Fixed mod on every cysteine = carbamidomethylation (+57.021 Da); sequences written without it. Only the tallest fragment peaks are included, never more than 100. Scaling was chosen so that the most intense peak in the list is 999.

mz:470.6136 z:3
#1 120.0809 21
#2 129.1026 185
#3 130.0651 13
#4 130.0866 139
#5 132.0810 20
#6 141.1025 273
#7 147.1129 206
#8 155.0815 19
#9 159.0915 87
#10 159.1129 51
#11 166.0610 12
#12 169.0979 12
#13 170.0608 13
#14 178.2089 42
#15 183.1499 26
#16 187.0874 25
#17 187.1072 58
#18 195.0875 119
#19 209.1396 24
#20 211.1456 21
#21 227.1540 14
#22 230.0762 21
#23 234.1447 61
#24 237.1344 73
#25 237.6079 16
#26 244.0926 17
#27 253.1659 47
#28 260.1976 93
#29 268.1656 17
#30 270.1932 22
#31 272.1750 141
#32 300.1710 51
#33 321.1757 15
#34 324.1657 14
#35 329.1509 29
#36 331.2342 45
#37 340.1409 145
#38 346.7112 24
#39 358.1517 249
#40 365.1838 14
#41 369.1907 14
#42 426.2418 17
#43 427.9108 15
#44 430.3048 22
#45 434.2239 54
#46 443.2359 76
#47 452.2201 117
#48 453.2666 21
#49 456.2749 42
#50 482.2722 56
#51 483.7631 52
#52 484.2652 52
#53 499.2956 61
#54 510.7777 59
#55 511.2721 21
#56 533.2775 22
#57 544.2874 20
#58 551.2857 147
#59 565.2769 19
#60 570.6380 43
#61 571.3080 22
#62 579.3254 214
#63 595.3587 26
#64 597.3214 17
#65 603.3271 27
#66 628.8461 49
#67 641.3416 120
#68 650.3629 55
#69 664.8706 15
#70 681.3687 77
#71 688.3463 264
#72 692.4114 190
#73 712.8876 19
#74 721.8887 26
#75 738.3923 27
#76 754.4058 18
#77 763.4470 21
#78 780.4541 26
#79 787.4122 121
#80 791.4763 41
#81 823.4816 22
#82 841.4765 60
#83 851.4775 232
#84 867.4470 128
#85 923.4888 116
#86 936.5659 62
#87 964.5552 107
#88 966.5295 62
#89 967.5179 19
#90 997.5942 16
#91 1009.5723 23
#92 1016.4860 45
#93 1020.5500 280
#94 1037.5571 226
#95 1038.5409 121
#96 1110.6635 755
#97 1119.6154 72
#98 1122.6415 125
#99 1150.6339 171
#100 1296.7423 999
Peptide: IWLRPGQEVAIK
How sure: firm, 99%
Molecular formula: C66H108N18O16
Calculated monoisotopic mass: 1408.8191 Da
Matched intensity: 41%
Cleavages seen: 9 of 11
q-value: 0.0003
Taxon: Trichoplusia ni
What each peak is: 129.1026 = y1-H2O, 130.0866 = y1-NH3, 147.1129 = y1, 159.0915 = Imm-W, 260.1976 = y2, 272.1750 = a2, 300.1710 = b2, 331.2342 = y3, 426.2418 = b7++, 430.3048 = y4, 456.2749 = internal WLR, 499.2956 = y9++, 841.4765 = y8, 851.4775 = b7, 997.5942 = y9, 1110.6635 = y10, 1122.6415 = a10, 1150.6339 = b10, 1296.7423 = y11

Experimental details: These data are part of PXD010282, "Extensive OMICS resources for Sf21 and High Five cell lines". The study covers Spodoptera frugiperda and Trichoplusia ni. Sample conditions: strain: High Five; material: cells; extract: tryptic peptides, high pH reversed-phase prefractionated; method: MaxQuant Andromeda peak list, HCD FTMS. The enzyme used for digestion was trypsin. Where isotope peaks gave a fragment's charge, it was converted to its singly charged m/z.